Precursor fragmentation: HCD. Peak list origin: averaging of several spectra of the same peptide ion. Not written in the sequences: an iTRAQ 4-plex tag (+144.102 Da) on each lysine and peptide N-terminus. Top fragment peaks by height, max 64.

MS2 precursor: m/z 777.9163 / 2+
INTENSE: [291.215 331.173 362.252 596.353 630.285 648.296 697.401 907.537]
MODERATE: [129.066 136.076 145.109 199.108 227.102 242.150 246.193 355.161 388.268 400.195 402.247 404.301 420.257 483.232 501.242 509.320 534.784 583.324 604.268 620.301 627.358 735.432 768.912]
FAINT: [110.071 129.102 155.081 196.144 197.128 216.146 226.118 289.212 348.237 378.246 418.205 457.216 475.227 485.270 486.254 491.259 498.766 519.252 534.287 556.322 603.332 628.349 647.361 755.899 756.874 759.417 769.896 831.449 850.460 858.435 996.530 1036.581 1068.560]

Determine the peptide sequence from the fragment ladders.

The neutral mass of the precursor (m/z 777.9163, 2+) is 1553.818 Da.

In the y series, reading runs from the C-terminus and begins at water plus a proton (19.018):
y1 291.215: +272.197 = K(+144.10)
y2 362.252: +71.037 = A
y3 509.320: +147.068 = F
y4 596.353: +87.033 = S
y5 697.401: +101.048 = T
y7 907.537: +210.136 = a gap that fits L/I + P (order open)
y8 1036.581: +129.044 = E
Delta (MH+ - last y): 518.24 = an unread stretch

Starting from a proton (1.007), the b series reads from the N-terminus:
b1 216.146: +215.139 = A with the terminal +144.10
b2 331.173: +115.027 = D
b3 418.205: +87.032 = S
b4 519.252: +101.047 = T
b5 648.296: +129.044 = E
b7 858.435: +210.139 = a gap that fits L/I + P (order open)

Result: ADSTE(210.139 Da)TSFAK, incomplete where a mass is shown.

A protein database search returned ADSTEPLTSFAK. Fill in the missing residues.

210.139 Da is PL, whose residues add up to 210.137.
Calculated mass 1553.818 Da; observed 1553.818 Da.

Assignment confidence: 0.99
Peak identities: 145.11 -> cleaved tag, 199.11 -> int. EP-CO, 216.15 -> b1, 227.10 -> int. EP, 291.22 -> y1, 331.17 -> b2, 362.25 -> y2, 400.20 -> b3-H2O, 418.21 -> b3, 491.26 -> a4, 501.24 -> b4-H2O, 509.32 -> y3, 519.25 -> b4, 596.35 -> y4, 620.30 -> a5, 630.29 -> b5-H2O, 648.30 -> b5, 697.40 -> y5, 768.91 -> prec-H2O^2+, 858.44 -> b7, 907.54 -> y7, 1036.58 -> y8